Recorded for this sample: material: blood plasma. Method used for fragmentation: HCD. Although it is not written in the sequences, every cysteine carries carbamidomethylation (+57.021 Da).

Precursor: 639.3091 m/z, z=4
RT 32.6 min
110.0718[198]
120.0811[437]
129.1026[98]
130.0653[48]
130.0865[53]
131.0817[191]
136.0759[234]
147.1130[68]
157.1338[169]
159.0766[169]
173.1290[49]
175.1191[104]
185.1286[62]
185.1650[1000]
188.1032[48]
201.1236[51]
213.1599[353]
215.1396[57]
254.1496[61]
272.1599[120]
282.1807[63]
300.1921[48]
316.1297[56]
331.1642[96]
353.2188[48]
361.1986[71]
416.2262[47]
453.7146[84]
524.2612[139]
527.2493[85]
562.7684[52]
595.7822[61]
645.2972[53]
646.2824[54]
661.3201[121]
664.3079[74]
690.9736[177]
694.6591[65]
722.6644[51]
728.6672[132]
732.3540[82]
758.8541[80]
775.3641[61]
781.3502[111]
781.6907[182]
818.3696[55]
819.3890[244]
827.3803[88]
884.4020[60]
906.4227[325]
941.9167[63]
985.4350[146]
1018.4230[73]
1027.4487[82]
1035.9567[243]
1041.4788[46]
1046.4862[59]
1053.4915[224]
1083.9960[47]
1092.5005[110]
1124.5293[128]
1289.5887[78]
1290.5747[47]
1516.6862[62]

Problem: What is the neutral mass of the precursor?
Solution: With 1.00728 as the proton mass, (m/z − 1.00728) × 4 = 2553.207 Da.

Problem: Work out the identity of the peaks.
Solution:
175.1191 → y(1)
361.1986 → y(2)
524.2612 → y(3)
661.3201 → y(4)
331.1642 → y(4)^2+
819.3890 → y(6)
906.4227 → y(7)
453.7146 → y(7)^2+
1053.4915 → y(8)
527.2493 → y(8)^2+
1124.5293 → y(9)
562.7684 → y(9)^2+
1516.6862 → y(13)
758.8541 → y(13)^2+
827.3803 → y(14)^2+
884.4020 → y(15)^2+
941.9167 → y(16)^2+
985.4350 → y(17)^2+
1035.9567 → y(18)^2+
690.9736 → y(18)^3+
1092.5005 → y(19)^2+
728.6672 → y(19)^3+
213.1599 → b(2)
300.1921 → b(3)
818.3696 → y(14)-18^2+
1027.4487 → y(18)-17^2+
1083.9960 → y(19)-17^2+
282.1807 → b(3)-18
353.2188 → b(4)-18
185.1650 → a(2)
131.0817 → internal SA-28
157.1338 → internal AL-28
159.0766 → internal SA
173.1290 → internal LS-28
185.1286 → internal AL
201.1236 → internal LS
215.1396 → internal LT
254.1496 → internal LSA-18
272.1599 → internal LSA
110.0718 → Imm-H
120.0811 → Imm-F
136.0759 → Imm-Y

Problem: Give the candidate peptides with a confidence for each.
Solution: VLSALTSDNHGATYAFSGTHYWR 99%

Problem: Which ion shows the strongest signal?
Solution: The ion a(2) accounts for m/z 185.1650: the first 2 residues (VL), charge 1+, minus CO.

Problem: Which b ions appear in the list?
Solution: b2 and b3.

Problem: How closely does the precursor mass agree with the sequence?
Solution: The theoretical m/z is 639.3082, which gives an error of +1.4 ppm.

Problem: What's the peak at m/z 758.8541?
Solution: That's y(13)^2+ at m/z 758.8541, in other words the last 13 residues (GATYAFSGTHYWR), charge 2+.